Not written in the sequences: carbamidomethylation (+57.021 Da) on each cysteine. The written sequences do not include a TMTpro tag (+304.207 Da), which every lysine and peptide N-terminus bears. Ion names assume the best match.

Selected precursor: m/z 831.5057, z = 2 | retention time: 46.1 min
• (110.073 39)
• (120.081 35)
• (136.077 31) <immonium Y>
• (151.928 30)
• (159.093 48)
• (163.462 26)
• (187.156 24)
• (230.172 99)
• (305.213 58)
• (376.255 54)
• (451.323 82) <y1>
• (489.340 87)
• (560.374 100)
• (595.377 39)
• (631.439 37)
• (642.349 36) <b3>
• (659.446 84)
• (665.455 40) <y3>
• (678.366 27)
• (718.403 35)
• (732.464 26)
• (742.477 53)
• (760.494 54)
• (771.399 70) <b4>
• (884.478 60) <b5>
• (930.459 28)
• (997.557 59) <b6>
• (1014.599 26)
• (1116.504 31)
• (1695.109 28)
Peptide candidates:
#1 SYSEILTLK (98%)
Modified residues: only the fixed ones | Elemental formula: C64[13C]14H130N12[15N]4O22 | Calculated mass: 1660.9897 Da | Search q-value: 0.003 | Protein: Autotaxin (Enpp2, Q9R1E6) | Residues: 844-852 | Taxon: Mus musculus | Observed mass: 1660.997 Da | Order not fixed by the main ion series: S1-S3, T7-L8

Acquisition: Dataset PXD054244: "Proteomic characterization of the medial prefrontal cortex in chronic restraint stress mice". The sample under study is from Mus musculus. Enzymatic digestion was performed using trypsin. Instrument | Orbitrap Fusion Lumos.